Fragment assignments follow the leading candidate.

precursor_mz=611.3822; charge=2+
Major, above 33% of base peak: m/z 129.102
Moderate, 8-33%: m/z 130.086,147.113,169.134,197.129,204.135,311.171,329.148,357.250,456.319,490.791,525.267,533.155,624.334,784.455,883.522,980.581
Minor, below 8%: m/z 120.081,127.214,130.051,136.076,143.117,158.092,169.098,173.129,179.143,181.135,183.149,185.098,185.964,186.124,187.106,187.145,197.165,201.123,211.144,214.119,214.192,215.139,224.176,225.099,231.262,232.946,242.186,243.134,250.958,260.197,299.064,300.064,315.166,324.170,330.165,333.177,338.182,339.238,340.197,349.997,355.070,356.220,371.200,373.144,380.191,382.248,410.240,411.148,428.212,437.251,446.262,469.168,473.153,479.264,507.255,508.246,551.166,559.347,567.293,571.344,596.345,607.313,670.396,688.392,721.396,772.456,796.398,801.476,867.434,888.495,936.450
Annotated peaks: 129.10 (y1-18), 130.09 (y1-17), 147.11 (y1), 214.19 (a2), 224.18 (b2-18), 242.19 (b2), 260.20 (y2), 311.17 (internal-PVN), 339.24 (b3), 357.25 (y3), 410.24 (internal-PVNV), 428.21 (internal-VNVD), 456.32 (y4), 490.79 (y9^2+), 525.27 (internal-PVNVD), 571.34 (y5), 624.33 (internal-PVNVDV), 784.46 (y7), 883.52 (y8), 980.58 (y9)
Putative IDs:
1. KIPVNVDVPIK, secure, 99%
Theoretical neutral mass: 1220.7493 Da
Mass error: +0.5 ppm
Share of listed intensity explained: 53%
Bonds covered: 8 of 10
Protein: Uncharacterized protein (AFUA_4G09310, Q4WPH8)
Measured neutral mass: 1220.750 Da
Cleavage: one end was not made by the enzyme
Order taken from the database: K1-I2, N5-V6

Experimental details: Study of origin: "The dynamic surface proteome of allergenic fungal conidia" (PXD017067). Sample conditions: strain: CEA10; material: resting conidia. Peptides were generated by digestion with trypsin. Note that the instrument was Q Exactive.